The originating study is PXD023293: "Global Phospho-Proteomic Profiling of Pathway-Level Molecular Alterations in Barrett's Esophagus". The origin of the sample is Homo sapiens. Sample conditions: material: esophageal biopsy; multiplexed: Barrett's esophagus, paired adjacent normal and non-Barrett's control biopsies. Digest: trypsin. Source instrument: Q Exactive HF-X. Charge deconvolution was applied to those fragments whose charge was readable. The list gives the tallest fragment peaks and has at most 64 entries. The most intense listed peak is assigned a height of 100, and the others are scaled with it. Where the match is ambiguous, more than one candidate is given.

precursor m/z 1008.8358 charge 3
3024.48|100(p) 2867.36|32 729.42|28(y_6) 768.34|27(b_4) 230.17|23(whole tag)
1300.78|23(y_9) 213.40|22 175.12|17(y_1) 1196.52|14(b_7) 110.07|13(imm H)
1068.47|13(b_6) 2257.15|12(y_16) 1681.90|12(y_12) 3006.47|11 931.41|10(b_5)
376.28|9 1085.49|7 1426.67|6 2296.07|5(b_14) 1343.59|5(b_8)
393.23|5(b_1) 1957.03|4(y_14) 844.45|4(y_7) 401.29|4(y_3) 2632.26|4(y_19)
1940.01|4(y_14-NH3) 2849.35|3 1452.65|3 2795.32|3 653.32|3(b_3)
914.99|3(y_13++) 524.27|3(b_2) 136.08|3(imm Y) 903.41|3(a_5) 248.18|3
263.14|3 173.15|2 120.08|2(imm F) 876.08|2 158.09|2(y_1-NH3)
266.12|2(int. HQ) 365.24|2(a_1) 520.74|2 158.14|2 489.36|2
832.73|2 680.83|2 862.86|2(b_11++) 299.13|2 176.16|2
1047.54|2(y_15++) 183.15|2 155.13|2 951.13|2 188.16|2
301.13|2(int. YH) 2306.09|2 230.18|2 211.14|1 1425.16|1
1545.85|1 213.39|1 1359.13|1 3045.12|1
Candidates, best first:
1. (+229.16)-YMEDYHQFHEDVK(+229.16)DAQELLR 99%
Modifications: a TMT 6/10/11-plex tag on the N-terminus and a TMT 6/10/11-plex tag on K13; Precursor mass error: +0.1 ppm; Species: Homo sapiens; Measured neutral mass: 3023.486 Da; Order not fixed by the main ion series: H9-D11, V12-K13, A15-E17